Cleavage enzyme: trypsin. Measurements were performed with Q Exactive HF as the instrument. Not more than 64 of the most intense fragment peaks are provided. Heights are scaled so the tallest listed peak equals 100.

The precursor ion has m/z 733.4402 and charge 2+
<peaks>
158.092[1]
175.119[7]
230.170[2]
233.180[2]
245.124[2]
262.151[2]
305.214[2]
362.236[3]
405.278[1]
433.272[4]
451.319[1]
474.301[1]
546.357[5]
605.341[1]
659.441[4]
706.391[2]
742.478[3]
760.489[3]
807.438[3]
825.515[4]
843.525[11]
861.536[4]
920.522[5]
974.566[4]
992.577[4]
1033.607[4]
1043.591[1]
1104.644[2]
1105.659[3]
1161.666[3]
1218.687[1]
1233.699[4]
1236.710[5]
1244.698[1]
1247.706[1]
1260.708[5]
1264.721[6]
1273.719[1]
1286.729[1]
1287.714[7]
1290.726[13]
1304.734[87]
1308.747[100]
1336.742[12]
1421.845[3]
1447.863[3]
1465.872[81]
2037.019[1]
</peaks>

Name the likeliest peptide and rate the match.
[+304.2071]-GAILTTMLVSR
Conf.: 99%
Not ruled out: none

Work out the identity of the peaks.
- 158.092: y1-NH3
- 175.119: y1
- 245.124: y2-NH3
- 262.151: y2
- 305.214: intact tag
- 362.236: b1
- 405.278: a2
- 433.272: b2
- 474.301: y4
- 546.357: b3
- 605.341: y5
- 659.441: b4
- 706.391: y6
- 742.478: b5-H2O
- 760.489: b5
- 807.438: y7
- 843.525: b6-H2O
- 861.536: b6
- 920.522: y8
- 974.566: b7-H2O
- 992.577: b7
- 1033.607: y9
- 1104.644: y10
- 1105.659: b8
- 1465.872: parent

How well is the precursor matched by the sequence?
The m/z calculates to 733.4402, so the error is 0.0 ppm.

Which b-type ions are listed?
b1, b2, b3, b4, b5, b6, b7 and b8.

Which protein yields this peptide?
Calcium/calmodulin-dependent protein kinase type II subunit gamma (Camk2g, P11730), residues 302 to 312.

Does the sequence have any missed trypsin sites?
None.